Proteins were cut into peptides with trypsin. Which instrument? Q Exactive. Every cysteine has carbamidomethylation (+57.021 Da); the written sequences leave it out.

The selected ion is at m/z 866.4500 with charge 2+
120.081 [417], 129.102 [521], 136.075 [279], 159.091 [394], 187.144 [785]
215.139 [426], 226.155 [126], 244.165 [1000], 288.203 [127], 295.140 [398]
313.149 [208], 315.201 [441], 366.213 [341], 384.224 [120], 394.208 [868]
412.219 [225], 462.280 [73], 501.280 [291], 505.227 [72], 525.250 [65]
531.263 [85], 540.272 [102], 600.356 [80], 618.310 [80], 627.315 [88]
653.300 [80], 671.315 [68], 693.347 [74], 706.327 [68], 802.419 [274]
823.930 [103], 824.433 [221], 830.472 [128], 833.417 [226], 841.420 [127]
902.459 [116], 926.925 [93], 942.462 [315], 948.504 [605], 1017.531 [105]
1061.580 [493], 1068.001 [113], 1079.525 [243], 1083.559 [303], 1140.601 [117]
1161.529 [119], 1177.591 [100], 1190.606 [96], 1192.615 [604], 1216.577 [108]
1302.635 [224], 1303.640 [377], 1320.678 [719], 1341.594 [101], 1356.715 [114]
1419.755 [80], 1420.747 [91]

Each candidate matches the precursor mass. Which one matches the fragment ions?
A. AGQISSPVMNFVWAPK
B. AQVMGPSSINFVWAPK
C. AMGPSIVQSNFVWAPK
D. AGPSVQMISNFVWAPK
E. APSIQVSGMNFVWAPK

Option D, AGPSVQMISNFVWAPK. Matched ions (b and y): 5 for A, 6 for B, 5 for C, 14 for D and 5 for E.

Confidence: 99%
Peak identities:
ion	m/z
imm(F)	120.081
y1-H2O	129.102
imm(W)	159.091
y2-H2O	226.155
y2	244.165
b4-H2O	295.140
b4	313.149
y3	315.201
a5	384.224
b5-H2O	394.208
b5	412.219
y4	501.280
b6	540.272
y5	600.356
b7-H2O	653.300
b7	671.315
y14++	802.419
y8	948.504
y9	1061.580
y10	1192.615
y11-NH3	1303.640
y11	1320.678
y12	1419.755
y12 M+1	1420.747